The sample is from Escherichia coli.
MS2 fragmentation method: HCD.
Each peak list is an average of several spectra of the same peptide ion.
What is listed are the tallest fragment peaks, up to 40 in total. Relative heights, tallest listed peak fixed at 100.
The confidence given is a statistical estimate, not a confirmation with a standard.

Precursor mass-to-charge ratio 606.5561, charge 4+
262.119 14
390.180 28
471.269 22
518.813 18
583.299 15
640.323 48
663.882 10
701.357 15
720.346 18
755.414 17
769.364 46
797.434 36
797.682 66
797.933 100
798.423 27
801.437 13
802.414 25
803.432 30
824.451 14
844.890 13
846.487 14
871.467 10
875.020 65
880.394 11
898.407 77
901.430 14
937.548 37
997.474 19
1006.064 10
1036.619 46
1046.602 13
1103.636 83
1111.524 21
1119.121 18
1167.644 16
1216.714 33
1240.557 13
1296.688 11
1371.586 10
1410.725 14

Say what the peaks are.
mz,ion
583.30,y5
640.32,y6 +G
769.36,y7 +E
898.41,y8 +E
997.47,y9 +V
1111.52,y10 +N
1240.56,y11 +E
824.45,b7
937.55,b8 +I
1036.62,b9 +V
518.81,b9++
880.39,y8-H2O
262.12,internal GGF

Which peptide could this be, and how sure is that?
SIEQRPLIVM(ox)ENVEEGGFFGR
Estimated probability: 99%
Not ruled out: -

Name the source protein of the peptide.
D-alanyl-D-alanine carboxypeptidase DacC (dacC, P08506), residues 362 to 382.